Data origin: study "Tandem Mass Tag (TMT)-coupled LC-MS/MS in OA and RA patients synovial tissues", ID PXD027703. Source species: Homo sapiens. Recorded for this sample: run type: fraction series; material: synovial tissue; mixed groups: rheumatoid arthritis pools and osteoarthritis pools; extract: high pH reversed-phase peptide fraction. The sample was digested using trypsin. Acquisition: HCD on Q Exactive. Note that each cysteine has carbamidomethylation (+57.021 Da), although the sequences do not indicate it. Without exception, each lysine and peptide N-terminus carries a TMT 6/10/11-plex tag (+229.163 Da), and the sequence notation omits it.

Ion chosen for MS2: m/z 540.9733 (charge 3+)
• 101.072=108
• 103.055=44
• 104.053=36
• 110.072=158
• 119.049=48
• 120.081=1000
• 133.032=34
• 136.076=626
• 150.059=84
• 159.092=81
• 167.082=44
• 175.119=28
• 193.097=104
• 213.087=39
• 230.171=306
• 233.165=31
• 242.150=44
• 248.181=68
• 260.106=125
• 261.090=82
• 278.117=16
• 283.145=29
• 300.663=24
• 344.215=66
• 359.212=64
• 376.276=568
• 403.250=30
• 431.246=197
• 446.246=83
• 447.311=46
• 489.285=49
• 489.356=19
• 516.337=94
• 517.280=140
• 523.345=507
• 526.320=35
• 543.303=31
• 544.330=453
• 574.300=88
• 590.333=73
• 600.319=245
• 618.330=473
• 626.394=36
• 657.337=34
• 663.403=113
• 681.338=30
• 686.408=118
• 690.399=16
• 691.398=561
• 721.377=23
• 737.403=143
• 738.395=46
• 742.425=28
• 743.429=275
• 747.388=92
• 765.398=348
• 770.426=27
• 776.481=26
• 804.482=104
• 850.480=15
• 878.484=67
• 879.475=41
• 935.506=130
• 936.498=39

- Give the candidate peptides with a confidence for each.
  ESATFLGYFK
Probability correct: 0.99

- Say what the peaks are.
  120.081 -> immonium F, 136.076 -> immonium Y, 230.171 -> whole tag, 359.212 -> b(1), 376.276 -> y(1), 446.246 -> b(2), 489.285 -> a(3), 517.280 -> b(3), 523.345 -> y(2), 590.333 -> a(4), 600.319 -> b(4)-H2O, 618.330 -> b(4), 686.408 -> y(3), 737.403 -> a(5), 743.429 -> y(4), 747.388 -> b(5)-H2O, 765.398 -> b(5), 878.484 -> b(6), 935.506 -> b(7)

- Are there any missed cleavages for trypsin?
  It has none.

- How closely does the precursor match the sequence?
  Computed m/z 540.9728, giving +1.0 ppm error.

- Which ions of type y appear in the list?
  y1, y2, y3 and y4.

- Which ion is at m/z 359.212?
  m/z 359.212 is b(1): the first residue (E), charge 1+.